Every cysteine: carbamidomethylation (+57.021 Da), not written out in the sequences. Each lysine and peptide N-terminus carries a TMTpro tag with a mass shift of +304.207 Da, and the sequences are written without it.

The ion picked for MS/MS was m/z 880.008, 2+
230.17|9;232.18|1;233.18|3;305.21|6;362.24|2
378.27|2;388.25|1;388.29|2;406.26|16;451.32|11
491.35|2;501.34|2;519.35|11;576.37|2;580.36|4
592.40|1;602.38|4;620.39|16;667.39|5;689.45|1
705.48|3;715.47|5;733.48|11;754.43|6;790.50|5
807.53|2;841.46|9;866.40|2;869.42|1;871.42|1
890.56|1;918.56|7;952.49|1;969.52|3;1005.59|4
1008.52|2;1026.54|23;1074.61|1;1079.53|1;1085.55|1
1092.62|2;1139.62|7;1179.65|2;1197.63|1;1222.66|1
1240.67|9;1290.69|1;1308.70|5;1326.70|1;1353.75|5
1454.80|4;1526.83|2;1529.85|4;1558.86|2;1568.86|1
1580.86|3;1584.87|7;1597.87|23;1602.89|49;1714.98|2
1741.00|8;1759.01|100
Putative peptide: TITIGQSSSEK
Match confidence: 99%
Not ruled out: none
Molecular formula: C63[13C]14H133N15[15N]4O26
Monoisotopic mass: 1758.0020 Da
Share of listed intensity explained: 69%
Cleavages seen: 10 of 10
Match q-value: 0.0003
Protein match: C-1-tetrahydrofolate synthase, cytoplasmic (MTHFD1, A0A9F2REN4)
Location: 318-328
Observed mass: 1758.001 Da
Assigned peaks: 451.32 -> y1, 580.36 -> y2, 667.39 -> y3, 754.43 -> y4, 841.46 -> y5, 969.52 -> y6, 1026.54 -> y7, 1139.62 -> y8, 1240.67 -> y9, 1353.75 -> y10, 406.26 -> b1, 519.35 -> b2, 620.39 -> b3, 733.48 -> b4, 790.50 -> b5, 918.56 -> b6, 1005.59 -> b7, 1092.62 -> b8, 1179.65 -> b9, 1308.70 -> b10, 952.49 -> y6-NH3, 1008.52 -> y7-H2O, 1222.66 -> y9-H2O, 501.34 -> b2-H2O, 602.38 -> b3-H2O, 715.47 -> b4-H2O, 1074.61 -> b8-H2O, 1290.69 -> b10-H2O, 378.27 -> a1, 491.35 -> a2, 592.40 -> a3, 705.48 -> a4, 890.56 -> a6, 1759.01 -> precursor, 305.21 -> whole tag

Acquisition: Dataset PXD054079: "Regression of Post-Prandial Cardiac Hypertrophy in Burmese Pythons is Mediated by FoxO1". Origin (species): Python bivittatus. The digesting enzyme was trypsin. What were the spectra measured on? Q Exactive HF-X. These are deconvoluted peaks, so an ion of higher charge, the precursor included, can appear at its 1+ m/z.